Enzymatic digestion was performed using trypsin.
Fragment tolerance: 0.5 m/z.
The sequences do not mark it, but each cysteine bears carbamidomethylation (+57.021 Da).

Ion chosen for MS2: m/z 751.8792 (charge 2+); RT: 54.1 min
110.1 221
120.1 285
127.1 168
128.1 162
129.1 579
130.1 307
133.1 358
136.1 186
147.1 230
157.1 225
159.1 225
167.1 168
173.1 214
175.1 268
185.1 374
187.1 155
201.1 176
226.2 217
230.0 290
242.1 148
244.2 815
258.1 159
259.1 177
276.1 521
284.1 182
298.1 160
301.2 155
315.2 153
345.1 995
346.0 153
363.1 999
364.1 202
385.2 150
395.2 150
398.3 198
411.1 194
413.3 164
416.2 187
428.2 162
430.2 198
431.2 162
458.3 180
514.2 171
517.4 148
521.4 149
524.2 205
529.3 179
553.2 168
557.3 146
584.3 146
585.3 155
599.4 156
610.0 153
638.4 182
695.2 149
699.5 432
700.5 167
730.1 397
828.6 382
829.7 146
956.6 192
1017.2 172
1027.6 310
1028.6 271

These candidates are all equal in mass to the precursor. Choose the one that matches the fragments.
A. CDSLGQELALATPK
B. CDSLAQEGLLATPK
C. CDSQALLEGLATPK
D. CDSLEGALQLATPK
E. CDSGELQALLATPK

The answer is CDSLAQEGLLATPK, option B. The b and y ions that match come to 9 for A, 12 for B, 8 for C, 9 for D and 7 for E.

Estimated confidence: 0.99
Interpreted peaks: {"129.1": "y1-H2O", "133.1": "a1", "147.1": "y1", "226.2": "y2-H2O", "244.2": "y2", "258.1": "b2-H2O", "276.1": "b2", "345.1": "b3-H2O or y3", "363.1": "b3", "364.1": "b3 13C", "398.3": "y4-H2O", "416.2": "y4", "458.3": "b4-H2O", "529.3": "y5", "699.5": "y7", "700.5": "y7 13C", "828.6": "y8", "829.7": "y8 13C", "956.6": "y9", "1027.6": "y10"}